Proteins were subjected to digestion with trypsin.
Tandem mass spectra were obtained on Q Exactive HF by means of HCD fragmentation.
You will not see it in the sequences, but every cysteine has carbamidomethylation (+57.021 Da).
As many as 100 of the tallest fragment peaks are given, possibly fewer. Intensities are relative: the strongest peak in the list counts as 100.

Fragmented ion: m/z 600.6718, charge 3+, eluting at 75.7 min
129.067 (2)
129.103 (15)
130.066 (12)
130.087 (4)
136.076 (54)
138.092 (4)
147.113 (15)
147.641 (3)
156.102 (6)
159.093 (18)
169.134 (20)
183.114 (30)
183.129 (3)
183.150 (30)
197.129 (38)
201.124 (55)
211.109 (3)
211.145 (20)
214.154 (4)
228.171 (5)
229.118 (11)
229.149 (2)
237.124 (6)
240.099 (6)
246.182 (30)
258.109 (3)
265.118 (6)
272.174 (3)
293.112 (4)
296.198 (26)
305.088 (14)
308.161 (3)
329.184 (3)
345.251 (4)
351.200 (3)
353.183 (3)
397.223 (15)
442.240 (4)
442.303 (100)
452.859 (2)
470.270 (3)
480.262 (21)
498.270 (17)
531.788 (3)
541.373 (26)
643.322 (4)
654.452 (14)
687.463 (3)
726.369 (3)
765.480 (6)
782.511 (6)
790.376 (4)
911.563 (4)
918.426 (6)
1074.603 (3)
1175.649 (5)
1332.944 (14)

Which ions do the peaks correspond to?
- 147.113: y(1)+ +K
- 246.182: y(2)+ +V
- 345.251: y(3)+ +V
- 442.303: y(4)+ +P
- 541.373: y(5)+ +V
- 654.452: y(6)+ +L
- 782.511: y(7)+ +Q
- 911.563: y(8)+ +E
- 1074.603: y(9)+ +Y
- 1175.649: y(10)+ +T
- 229.118: b(2)+ +EV
- 726.369: b(6)+
- 129.103: y(1)-H2O+
- 130.087: y(1)-NH3+
- 228.171: y(2)-H2O+
- 765.480: y(7)-NH3+
- 211.109: b(2)-H2O+
- 308.161: b(3)-H2O+
- 201.124: a(2)+
- 169.134: internal VP-CO
- 183.150: internal PL-CO
- 197.129: internal VP
- 211.145: internal PL
- 237.124: internal TY-CO
- 240.099: internal EQ-H2O
- 258.109: internal EQ
- 265.118: internal TY
- 293.112: internal YE
- 296.198: internal VPV
- 397.223: internal PLW
- 498.270: internal PLWT
- 790.376: internal PLWTYE
- 136.076: immonium Y
- 159.093: immonium W

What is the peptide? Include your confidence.
EVPLWTYEQLVPVVK (high)

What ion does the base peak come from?
The peak at m/z 442.303 is the ion y(4)+, which here means the last 4 residues (PVVK), charge 1+.